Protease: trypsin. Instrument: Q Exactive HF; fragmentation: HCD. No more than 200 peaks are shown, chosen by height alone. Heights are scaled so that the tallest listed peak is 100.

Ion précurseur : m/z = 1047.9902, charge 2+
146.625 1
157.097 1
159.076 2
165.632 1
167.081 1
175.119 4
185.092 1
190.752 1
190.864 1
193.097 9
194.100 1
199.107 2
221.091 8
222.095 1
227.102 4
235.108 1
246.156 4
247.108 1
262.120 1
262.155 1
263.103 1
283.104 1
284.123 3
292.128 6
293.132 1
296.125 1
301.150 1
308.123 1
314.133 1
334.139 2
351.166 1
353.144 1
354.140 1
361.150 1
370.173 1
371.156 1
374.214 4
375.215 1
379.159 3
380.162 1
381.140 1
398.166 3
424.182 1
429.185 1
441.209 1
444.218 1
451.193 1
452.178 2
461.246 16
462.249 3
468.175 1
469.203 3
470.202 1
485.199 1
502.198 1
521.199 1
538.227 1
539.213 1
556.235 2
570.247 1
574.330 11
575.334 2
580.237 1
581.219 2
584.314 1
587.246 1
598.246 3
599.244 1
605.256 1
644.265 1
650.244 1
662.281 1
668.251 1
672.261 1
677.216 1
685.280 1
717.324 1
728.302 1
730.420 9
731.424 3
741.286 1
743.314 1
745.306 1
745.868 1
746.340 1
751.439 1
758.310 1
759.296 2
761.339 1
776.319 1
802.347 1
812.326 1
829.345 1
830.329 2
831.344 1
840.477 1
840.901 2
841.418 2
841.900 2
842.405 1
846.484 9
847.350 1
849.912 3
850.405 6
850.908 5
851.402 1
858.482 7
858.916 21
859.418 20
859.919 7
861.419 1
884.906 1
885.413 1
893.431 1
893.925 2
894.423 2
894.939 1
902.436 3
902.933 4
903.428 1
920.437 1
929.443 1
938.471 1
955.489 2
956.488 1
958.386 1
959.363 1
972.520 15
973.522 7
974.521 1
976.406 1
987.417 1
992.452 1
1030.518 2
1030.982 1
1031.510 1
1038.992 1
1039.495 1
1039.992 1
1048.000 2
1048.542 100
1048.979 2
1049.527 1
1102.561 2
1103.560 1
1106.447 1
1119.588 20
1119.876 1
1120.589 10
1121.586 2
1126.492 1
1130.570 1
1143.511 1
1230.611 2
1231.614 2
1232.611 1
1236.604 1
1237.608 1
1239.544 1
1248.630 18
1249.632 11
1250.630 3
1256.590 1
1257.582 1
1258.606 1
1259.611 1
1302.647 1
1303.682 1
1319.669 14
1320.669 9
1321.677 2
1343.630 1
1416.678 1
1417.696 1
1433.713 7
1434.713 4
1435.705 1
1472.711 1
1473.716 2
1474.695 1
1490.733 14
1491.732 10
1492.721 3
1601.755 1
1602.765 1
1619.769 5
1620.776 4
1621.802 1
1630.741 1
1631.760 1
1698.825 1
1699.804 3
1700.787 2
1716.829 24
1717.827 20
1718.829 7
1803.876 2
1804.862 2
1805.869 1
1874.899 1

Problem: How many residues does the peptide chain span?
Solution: Number of residues: 19.

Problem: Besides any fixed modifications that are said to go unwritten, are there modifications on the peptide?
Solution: Yes, formylation on K14.

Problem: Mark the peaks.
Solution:
157.097 int SP-CO
159.076 int AS
167.081 int SP-H2O
175.119 y1+
185.092 int SP
193.097 a2+
194.100 a2+ isotope
199.107 int PE-CO
221.091 b2+
222.095 b2+ isotope
227.102 int PE
235.108 int YA
246.156 y2+
262.120 int FN
284.123 int PEG
292.128 b3+
293.132 b3+ isotope
296.125 int SPE-H2O
314.133 int SPE
351.166 a4+
361.150 b4-H2O+
371.156 int SPEG
374.214 y3+
375.215 y3+ isotope
379.159 b4+
380.162 b4+ isotope
398.166 int PEGN
444.218 y4-NH3+
461.246 y4+
462.249 y4+ isotope
469.203 int PEGNA
574.330 y5+
575.334 y5+ isotope
587.246 b6-H2O+
598.246 int PEGNAE
599.244 int PEGNAE isotope
605.256 b6+
644.265 b7-H2O+
662.281 b7+
730.420 y6+
731.424 y6+ isotope
745.868 y13++
758.310 b8-H2O+
759.296 b8-NH3+
761.339 b14++
776.319 b8+
829.345 b9-H2O+
830.329 b9-NH3+
847.350 b9+
849.912 y15-H2O++
850.405 y15-NH3++
850.908 y15-NH3++ isotope
851.402 y15-NH3++ 2nd isotope
858.482 y7+
858.916 y15++
859.418 y15++ isotope
859.919 y15++ 2nd isotope
893.431 y16-H2O++
893.925 y16-NH3++
894.423 y16-NH3++ isotope
902.436 y16++
902.933 y16++ isotope
903.428 y16++ 2nd isotope
929.443 y17-NH3++
955.489 y8-NH3+
956.488 y8-NH3+ isotope
958.386 b10-H2O+
972.520 y8+
973.522 y8+ isotope
974.521 y8+ 2nd isotope
976.406 b10+
1038.992 precursor-H2O++
1039.495 precursor-H2O++ isotope
1039.992 precursor-H2O++ 2nd isotope
1048.000 precursor++
1102.561 y9-NH3+
1103.560 y9-NH3+ isotope
1106.447 b11-NH3+
1119.588 y9+
1120.589 y9+ isotope
1121.586 y9+ 2nd isotope
1230.611 y10-H2O+
1231.614 y10-NH3+
1232.611 y10-NH3+ isotope
1248.630 y10+
1249.632 y10+ isotope
1250.630 y10+ 2nd isotope
1302.647 y11-NH3+
1319.669 y11+
1320.669 y11+ isotope
1321.677 y11+ 2nd isotope
1416.678 y12-NH3+
1433.713 y12+
1434.713 y12+ isotope
1435.705 y12+ 2nd isotope
1472.711 y13-H2O+
1473.716 y13-NH3+
1490.733 y13+
1491.732 y13+ isotope
1601.755 y14-H2O+
1602.765 y14-H2O+ isotope
1619.769 y14+
1620.776 y14+ isotope
1698.825 y15-H2O+
1699.804 y15-NH3+
1716.829 y15+
1717.827 y15+ isotope
1718.829 y15+ 2nd isotope
1874.899 y17+

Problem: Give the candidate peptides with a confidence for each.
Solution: GYASPEGNAEFNQK[+27.9949]LSQAR (fairly confident, 90%)

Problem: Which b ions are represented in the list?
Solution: b2, b3, b4, b6, b7, b8, b9, b10 and b14.